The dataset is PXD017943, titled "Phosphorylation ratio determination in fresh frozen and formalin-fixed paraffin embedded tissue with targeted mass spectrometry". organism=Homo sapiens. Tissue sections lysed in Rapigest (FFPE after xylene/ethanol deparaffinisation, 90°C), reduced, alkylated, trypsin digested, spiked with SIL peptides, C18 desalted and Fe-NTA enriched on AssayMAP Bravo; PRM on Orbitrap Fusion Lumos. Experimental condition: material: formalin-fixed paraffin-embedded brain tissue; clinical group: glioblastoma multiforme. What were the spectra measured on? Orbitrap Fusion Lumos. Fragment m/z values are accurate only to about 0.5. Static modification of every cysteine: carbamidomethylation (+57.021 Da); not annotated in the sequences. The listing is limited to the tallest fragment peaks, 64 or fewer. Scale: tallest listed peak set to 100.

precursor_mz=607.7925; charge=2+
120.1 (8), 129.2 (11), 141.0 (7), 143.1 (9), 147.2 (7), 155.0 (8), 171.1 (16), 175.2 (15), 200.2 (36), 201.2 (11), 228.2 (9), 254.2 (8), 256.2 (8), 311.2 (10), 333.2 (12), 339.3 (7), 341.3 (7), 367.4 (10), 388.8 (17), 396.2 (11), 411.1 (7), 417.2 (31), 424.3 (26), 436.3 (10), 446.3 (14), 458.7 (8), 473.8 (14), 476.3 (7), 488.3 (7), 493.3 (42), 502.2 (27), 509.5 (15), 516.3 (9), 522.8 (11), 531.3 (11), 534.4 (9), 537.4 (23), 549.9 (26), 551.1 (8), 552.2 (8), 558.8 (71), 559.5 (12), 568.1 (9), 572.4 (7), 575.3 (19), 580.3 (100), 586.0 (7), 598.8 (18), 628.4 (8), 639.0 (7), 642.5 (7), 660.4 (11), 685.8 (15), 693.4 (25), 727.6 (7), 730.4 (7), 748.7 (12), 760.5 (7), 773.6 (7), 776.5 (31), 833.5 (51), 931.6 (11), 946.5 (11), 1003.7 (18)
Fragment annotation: a2 at 143.1, b2 at 171.1, y1 at 175.2, a3 at 256.2, b4 at 341.3, y8-98^2+ at 388.8, y9-98^2+ at 417.2, b5-98 at 424.3, y4 at 436.3, y10-98^2+ at 473.8, y5-17 at 476.3, y5 at 493.3, y10^2+ at 522.8, b6-98 at 537.4, precursor-98^2+ at 558.8, y6 at 580.3, precursor-18^2+ at 598.8, y7 at 693.4, y8-98 at 776.5, y9-98 at 833.5, y10-98 at 946.5, y11-98 at 1003.7
Best hit: LGLGT(+79.97)ISGSSSR
Conf.: 99%
PTMs: phosphorylation on T5; Formula: C46H84N15O21P; Precursor error: +0.1 ppm; Share of listed intensity explained: 55%; Protein match: Myotubularin-related protein 13 (SBF2, Q86WG5); Taxon: Homo sapiens; Precursor neutral mass: 1213.570 Da